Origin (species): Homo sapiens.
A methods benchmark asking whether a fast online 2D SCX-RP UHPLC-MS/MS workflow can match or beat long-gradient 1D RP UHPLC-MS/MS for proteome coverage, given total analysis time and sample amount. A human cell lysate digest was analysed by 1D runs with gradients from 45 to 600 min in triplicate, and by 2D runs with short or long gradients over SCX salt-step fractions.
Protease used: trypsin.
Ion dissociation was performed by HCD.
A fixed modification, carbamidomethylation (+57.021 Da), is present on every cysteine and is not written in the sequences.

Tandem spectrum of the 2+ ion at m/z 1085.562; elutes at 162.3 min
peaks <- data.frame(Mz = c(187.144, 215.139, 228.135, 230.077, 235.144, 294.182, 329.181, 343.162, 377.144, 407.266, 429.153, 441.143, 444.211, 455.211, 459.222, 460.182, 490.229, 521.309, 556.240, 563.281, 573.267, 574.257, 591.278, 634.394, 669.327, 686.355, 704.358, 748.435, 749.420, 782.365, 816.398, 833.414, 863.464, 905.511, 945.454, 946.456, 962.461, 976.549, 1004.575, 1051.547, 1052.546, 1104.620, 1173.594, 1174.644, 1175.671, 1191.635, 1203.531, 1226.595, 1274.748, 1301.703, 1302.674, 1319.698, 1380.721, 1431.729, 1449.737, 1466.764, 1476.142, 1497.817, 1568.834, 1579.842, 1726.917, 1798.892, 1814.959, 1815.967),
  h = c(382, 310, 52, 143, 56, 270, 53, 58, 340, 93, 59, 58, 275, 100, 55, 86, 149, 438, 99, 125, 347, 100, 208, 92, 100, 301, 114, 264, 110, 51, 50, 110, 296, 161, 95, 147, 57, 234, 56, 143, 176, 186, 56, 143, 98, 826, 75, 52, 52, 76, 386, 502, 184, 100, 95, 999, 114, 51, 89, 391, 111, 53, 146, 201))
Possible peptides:
1. TINDFLFQSQIDNINLFK: 0.99
PTMs: none
Molecular formula: C100H152N24O30
Precursor neutral mass: 2169.109 Da
Identified fragments:
294.182: y2
407.266: y3
521.309: y4
634.394: y5
748.435: y6
863.464: y7
976.549: y8
1191.635: y10
1319.698: y11
1466.764: y12
1579.842: y13
1726.917: y14
215.139: b2
329.181: b3
444.211: b4
591.278: b5
704.358: b6
1302.674: y11-17
1449.737: y12-17
573.267: b5-18
574.257: b5-17
686.355: b6-18
833.414: b7-18
962.461: b8-17
187.144: a2
563.281: a5
228.135: internal-IN
230.077: internal-ND
343.162: internal-IND
377.144: internal-NDF
490.229: internal-INDF